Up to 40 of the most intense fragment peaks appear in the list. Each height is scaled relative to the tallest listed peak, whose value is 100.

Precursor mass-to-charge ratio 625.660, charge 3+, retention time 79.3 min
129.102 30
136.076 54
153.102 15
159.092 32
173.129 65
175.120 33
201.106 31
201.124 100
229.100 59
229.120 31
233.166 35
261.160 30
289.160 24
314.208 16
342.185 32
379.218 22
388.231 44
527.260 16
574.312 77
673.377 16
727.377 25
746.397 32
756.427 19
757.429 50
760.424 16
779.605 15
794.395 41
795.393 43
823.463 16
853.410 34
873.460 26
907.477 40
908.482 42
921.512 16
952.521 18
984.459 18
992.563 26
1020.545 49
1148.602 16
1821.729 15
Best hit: TVLFHEPGSFSVWVGGR
Confidence: 99%
Modified residues: none
Theoretical neutral mass: 1873.9475 Da
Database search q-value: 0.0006
Protein's organism: Mus musculus
Specificity: one end was not made by the enzyme
Residues the ladder does not order: T1-V2, F4-E6, P7-S9, F10-S11
Peaks accounted for:
129.102 30 ?
136.076 54 ?
153.102 15 ?
159.092 32 immonium W
173.129 65 a2
175.120 33 y1
201.106 31 ?
201.124 100 b2
229.100 59 ?
229.120 31 ?
233.166 35 ?
261.160 30 ?
289.160 24 y3
314.208 16 b3
342.185 32 ?
379.218 22 ?
388.231 44 y4
527.260 16 internal LFHE
574.312 77 y5
673.377 16 y6
727.377 25 b6
746.397 32 ?
756.427 19 ?
757.429 50 ?
760.424 16 ?
779.605 15 ?
794.395 41 ?
795.393 43 ?
823.463 16 ?
853.410 34 ?
873.460 26 ?
907.477 40 y8
908.482 42 y8 isotope
921.512 16 ?
952.521 18 ?
984.459 18 ?
992.563 26 ?
1020.545 49 ?
1148.602 16 y11
1821.729 15 ?

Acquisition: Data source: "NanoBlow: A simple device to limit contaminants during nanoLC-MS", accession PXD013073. Organism of origin: Mus musculus. Experimental condition: material: brain tryptic digest; dose: 100 ng peptide injected. The peptides come from proteins digested with trypsin. Fragment spectra were generated by HCD and measured on Q Exactive.